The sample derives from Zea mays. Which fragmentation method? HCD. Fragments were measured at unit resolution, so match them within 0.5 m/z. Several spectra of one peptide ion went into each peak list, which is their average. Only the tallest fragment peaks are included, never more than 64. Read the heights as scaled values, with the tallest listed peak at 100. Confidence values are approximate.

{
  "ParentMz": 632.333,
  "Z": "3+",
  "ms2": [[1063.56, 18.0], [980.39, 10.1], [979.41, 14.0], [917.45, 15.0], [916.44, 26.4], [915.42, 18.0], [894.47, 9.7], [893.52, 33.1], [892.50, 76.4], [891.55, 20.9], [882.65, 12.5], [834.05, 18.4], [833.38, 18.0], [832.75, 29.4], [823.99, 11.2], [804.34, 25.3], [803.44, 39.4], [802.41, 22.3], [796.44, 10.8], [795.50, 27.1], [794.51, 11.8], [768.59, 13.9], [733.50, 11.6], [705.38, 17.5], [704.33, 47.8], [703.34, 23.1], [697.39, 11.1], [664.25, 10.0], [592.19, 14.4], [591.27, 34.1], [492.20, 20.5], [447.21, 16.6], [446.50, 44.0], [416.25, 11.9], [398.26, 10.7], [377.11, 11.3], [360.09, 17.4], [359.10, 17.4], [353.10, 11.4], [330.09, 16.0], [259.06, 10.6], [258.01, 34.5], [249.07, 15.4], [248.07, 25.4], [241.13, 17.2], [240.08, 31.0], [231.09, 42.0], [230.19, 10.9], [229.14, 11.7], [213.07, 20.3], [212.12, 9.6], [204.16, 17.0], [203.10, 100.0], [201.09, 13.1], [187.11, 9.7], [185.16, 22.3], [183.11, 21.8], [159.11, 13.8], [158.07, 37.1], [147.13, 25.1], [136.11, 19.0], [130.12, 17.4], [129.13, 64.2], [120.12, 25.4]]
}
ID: MVEAASDKFIVIVDETK [99%]
Modified residues: none
Elemental formula: C84H139N19O28S
Calculated mass: 1893.9758 Da
Annotated peaks: imm F (120.12), y1-H2O (129.13), y1 (147.13), a2 (203.10), b2-H2O (213.07), b2 (231.09), y2 (248.07), b3 (360.09), y3 (377.11), y4 (492.20), y5 (591.27), y5 M+1 (592.19), y12^2+ (697.39), y6 (704.33), y6 M+1 (705.38), y14^2+ (768.59), y7 (803.44), y7 M+1 (804.34), y15^2+ (833.38), y16^2+ (882.65), y8 (916.44), y8 M+1 (917.45), b9 (979.41), b9 M+1 (980.39), y9 (1063.56)